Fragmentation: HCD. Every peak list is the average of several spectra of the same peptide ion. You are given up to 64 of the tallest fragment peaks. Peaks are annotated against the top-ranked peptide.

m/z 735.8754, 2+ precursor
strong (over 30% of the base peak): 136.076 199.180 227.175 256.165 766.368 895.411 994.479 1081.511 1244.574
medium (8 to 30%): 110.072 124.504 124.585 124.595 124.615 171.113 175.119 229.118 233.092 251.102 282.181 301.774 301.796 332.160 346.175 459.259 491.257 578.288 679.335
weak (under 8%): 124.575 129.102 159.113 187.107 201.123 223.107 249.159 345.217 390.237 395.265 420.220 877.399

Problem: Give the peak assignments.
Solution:
  895.411 y9
  136.076 Imm-Y
  199.180 a2
  227.175 b2
  1081.511 y11
  766.368 y8
  1244.574 y12
  994.479 y10
  679.335 y7
  578.288 y6
  251.102 int(YS)
  175.119 y1
  459.259 b4-H2O
  229.118 int(VE)
  491.257 y5
  233.092 int(YS-H2O)
  877.399 y9-H2O
  420.220 y4
  223.107 int(YS-CO)
  390.237 b3
  187.107 int(SV)
  159.113 int(SV-CO)
  201.123 int(VE-CO)

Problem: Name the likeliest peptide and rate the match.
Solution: LLYSVESTSASSAR (0.99)

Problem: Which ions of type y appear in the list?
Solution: y1, y4, y5, y6, y7, y8, y9, y10, y11 and y12.